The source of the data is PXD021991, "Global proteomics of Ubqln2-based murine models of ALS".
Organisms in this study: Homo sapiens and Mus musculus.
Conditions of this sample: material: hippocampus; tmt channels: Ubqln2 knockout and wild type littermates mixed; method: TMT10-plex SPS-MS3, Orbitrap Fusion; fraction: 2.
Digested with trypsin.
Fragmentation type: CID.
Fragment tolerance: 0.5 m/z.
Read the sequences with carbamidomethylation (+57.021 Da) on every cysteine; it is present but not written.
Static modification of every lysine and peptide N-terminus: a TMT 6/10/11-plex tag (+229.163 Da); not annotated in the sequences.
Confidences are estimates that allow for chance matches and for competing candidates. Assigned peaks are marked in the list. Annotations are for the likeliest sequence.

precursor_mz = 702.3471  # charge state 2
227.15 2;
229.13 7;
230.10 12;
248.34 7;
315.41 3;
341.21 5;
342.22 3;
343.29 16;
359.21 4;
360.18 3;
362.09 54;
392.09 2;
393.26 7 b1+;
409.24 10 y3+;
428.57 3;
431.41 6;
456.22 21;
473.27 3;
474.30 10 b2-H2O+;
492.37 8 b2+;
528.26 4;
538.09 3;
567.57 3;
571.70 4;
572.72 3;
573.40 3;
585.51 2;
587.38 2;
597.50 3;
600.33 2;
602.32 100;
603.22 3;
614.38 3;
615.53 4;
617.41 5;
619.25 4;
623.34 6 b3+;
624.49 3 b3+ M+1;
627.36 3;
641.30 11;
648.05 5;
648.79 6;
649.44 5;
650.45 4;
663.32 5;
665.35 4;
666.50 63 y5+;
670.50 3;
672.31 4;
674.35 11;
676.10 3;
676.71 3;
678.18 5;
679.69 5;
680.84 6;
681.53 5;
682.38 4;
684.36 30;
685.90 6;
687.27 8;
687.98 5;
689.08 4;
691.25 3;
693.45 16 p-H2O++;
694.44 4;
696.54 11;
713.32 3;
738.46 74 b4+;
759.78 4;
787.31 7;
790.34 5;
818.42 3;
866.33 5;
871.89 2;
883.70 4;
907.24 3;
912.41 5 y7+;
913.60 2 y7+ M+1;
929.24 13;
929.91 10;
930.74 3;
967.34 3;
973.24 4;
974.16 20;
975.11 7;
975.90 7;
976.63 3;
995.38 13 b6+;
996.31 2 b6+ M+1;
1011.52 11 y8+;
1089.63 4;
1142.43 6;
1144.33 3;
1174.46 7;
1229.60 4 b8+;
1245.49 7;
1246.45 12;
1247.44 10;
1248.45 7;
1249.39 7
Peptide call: YVMDQEFSR
Certainty: secure
Other contenders: none
Chemical formula: C59[13C]4H95N14[15N]O19S | Matched intensity: 27% | Cleavages seen: 6 of 8 | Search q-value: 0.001 | Precursor neutral mass: 1402.680 Da | Residues the ladder does not order: Q5-E6, F7-S8